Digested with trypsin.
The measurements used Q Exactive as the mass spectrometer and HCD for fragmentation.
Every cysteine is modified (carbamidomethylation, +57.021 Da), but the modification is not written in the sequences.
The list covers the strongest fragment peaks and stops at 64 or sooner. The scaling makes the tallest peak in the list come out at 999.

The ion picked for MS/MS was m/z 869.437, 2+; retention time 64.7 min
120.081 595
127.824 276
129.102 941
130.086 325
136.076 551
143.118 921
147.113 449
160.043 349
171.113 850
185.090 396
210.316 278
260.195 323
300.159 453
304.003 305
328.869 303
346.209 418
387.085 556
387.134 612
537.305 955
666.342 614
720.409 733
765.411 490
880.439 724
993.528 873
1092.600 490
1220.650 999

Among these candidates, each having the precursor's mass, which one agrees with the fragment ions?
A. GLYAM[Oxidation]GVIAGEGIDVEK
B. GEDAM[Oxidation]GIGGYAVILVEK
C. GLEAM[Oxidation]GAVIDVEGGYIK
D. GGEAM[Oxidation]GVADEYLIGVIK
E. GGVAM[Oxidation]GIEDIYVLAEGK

C.

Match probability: 0.99
Assignments: 147.113 y1 | 260.195 y2 | 537.305 y5 | 666.342 y6 | 765.411 y7 | 880.439 y8 | 993.528 y9 | 1092.600 y10 | 1220.650 y12 | 171.113 b2 | 300.159 b3 | 129.102 y1-H2O | 130.086 y1-NH3 | 143.118 a2 | 136.076 immonium Y